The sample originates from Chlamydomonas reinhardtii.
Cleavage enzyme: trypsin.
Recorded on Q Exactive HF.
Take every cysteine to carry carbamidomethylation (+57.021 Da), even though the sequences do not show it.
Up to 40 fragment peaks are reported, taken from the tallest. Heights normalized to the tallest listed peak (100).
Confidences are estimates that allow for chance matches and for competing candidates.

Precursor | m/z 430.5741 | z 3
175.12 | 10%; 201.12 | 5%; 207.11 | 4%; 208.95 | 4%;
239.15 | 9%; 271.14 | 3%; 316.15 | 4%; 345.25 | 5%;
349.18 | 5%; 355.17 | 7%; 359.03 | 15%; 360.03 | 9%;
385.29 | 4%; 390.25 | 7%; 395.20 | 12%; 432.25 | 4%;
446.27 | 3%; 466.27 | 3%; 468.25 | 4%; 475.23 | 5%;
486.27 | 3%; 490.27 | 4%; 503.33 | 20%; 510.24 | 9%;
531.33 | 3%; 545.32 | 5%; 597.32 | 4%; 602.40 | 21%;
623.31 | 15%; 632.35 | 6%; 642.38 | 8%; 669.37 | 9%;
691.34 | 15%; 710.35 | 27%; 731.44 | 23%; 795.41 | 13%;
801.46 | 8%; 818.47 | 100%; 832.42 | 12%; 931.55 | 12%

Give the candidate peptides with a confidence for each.
AGETLSEVLSKR (confidence 0.99)

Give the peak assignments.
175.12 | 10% y1+; 201.12 | 5% int(LS); 207.11 | 4% none; 208.95 | 4% none;
239.15 | 9% none; 271.14 | 3% none; 316.15 | 4% int(SEV); 345.25 | 5% none;
349.18 | 5% none; 355.17 | 7% none; 359.03 | 15% none; 360.03 | 9% none;
385.29 | 4% none; 390.25 | 7% y3+; 395.20 | 12% none; 432.25 | 4% none;
446.27 | 3% none; 466.27 | 3% y8++; 468.25 | 4% none; 475.23 | 5% none;
486.27 | 3% none; 490.27 | 4% none; 503.33 | 20% y4+; 510.24 | 9% none;
531.33 | 3% none; 545.32 | 5% none; 597.32 | 4% none; 602.40 | 21% y5+;
623.31 | 15% none; 632.35 | 6% none; 642.38 | 8% none; 669.37 | 9% none;
691.34 | 15% none; 710.35 | 27% none; 731.44 | 23% y6+; 795.41 | 13% none;
801.46 | 8% none; 818.47 | 100% y7+; 832.42 | 12% none; 931.55 | 12% y8+

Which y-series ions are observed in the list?
y1, y3, y4, y5, y6, y7 and y8.